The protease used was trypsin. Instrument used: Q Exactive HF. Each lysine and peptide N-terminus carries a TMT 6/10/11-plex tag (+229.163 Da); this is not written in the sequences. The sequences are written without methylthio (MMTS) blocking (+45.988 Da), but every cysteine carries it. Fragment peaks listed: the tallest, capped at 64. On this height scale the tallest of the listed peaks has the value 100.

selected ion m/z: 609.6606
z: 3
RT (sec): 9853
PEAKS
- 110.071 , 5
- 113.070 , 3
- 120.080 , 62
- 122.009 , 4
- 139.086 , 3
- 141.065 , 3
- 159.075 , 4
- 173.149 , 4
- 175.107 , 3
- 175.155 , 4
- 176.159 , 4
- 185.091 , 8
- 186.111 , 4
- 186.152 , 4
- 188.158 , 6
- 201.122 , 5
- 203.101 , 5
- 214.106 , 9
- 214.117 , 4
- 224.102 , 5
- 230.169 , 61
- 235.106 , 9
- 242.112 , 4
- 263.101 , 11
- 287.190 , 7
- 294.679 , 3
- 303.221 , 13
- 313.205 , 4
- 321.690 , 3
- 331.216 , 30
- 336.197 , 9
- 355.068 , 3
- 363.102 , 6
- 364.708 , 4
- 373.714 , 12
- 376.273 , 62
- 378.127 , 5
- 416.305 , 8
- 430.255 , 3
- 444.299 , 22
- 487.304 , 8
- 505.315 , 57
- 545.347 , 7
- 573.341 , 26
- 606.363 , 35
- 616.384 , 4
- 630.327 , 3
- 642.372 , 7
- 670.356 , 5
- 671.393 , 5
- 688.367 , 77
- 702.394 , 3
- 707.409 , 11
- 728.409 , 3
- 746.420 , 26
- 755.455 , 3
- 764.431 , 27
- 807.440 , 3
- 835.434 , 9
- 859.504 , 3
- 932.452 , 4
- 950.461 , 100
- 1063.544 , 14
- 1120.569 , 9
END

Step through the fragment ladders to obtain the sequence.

The precursor at m/z 609.6606 with charge 3+ has a neutral mass of 1825.960 Da.

Reading from the C-terminal end, the y series starts at water plus a proton (19.018):
y1 376.273: +357.255 = K(+229.16)
y2 505.315: +129.042 = E
y3 606.363: +101.048 = T
y4 707.409: +101.046 = T
y5 764.431: +57.022 = G
Remaining mass between the last y ion and MH+: 1062.54 = residues left unassigned

b series, read from the N-terminus, beginning at a proton (1.007):
b1 331.216: +330.209 = T with the terminal +229.16
b2 444.299: +113.083 = L/I
b3 573.341: +129.042 = E
b4 688.367: +115.026 = D
b5 835.434: +147.067 = F
b6 950.461: +115.027 = D
b7 1063.544: +113.083 = L/I
b8 1120.569: +57.025 = G

Match: TLEDFDLGTTEK, calculated mass 1825.972 Da. The ladders do not distinguish L from I.

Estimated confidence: firm
Fragment annotation: 120.080 imm(F), 141.065 GT-H2O internal, 159.075 GT internal, 175.107 TT-CO internal, 185.091 TT-H2O internal, 203.101 TT internal, 230.169 tag ion, 235.106 DF-CO internal, 263.101 DF internal, 294.679 y3-H2O^2, 303.221 a1, 331.216 b1, 373.714 y5-H2O^2, 376.273 y1, 378.127 DFD internal, 416.305 a2, 430.255 y6-H2O^2, 444.299 b2, 487.304 y2-H2O, 505.315 y2, 545.347 a3, 573.341 b3, 606.363 y3, 670.356 b4-H2O, 688.367 b4, 707.409 y4, 746.420 y5-H2O, 764.431 y5, 807.440 a5, 835.434 b5, 859.504 y6-H2O, 932.452 b6-H2O, 950.461 b6, 1063.544 b7, 1120.569 b8